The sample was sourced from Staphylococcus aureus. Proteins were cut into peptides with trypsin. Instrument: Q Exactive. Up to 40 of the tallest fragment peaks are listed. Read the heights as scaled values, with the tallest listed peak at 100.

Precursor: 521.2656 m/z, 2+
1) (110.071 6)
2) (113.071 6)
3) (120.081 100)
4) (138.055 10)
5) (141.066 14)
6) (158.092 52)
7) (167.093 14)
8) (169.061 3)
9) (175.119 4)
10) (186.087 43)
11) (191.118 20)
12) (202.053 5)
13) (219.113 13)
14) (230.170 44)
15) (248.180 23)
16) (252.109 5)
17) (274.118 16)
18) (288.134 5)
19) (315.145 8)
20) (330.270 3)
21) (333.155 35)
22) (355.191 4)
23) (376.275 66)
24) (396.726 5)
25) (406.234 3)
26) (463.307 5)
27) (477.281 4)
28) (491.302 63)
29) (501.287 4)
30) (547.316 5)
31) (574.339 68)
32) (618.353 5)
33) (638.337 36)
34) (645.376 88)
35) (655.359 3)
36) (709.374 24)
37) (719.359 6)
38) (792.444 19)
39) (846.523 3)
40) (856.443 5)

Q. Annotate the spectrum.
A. 376.275 = y1, 491.302 = y2, 638.337 = y3, 709.374 = y4, 355.191 = y4^2, 856.443 = y5, 186.087 = b2, 333.155 = b3, 574.339 = y3-CH4SO, 645.376 = y4-CH4SO, 792.444 = y5-CH4SO, 169.061 = b2-NH3, 315.145 = b3-H2O, 158.092 = a2, 191.118 = internal AF-CO, 219.113 = internal AF, 120.081 = immonium F, 230.170 = whole tag

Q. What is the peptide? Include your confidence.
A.
1. NAFAM(+15.99)DK(+229.16) (0.99)

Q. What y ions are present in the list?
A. y1, y2, y3, y4 and y5.

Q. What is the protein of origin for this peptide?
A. Elastin-binding protein EbpS (ebpS, Q53630), residues 121 to 127 (other genes whose proteins hold it: 6).

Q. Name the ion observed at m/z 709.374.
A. m/z: 709.374 | Ion: y4 | Description: the last 4 residues (AMDK), charge 1+